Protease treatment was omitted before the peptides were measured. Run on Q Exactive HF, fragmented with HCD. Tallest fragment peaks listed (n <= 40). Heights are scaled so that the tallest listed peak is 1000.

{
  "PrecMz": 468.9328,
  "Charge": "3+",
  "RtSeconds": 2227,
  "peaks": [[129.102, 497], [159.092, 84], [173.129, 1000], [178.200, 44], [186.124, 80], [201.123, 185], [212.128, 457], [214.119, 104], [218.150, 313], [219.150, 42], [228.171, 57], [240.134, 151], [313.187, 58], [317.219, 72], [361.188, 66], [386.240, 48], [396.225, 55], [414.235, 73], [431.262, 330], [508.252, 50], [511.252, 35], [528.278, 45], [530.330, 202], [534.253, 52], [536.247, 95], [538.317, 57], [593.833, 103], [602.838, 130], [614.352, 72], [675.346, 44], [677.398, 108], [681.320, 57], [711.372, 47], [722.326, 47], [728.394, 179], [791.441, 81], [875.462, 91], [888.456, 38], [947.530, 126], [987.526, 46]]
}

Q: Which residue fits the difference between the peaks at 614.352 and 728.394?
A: Spacing 114.042 -> asparagine (N), residue mass 114.043.

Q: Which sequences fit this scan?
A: SIEKGVNFVNVKA
Conf.: 99%

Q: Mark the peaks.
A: a2 (173.129), int(KG) (186.124), b2 (201.123), int(VN) (214.119), y2 (218.150), int(VK) (228.171), int(VNV) (313.187), y3 (317.219), int(VNF) (361.188), y7(2+) (396.225), y4-NH3 (414.235), y4 (431.262), y5 (530.330), y10(2+) (538.317), y11-H2O(2+) (593.833), y11(2+) (602.838), b6 (614.352), y6 (677.398), b7-NH3 (711.372), b7 (728.394), y7 (791.441), b8 (875.462), y9 (947.530)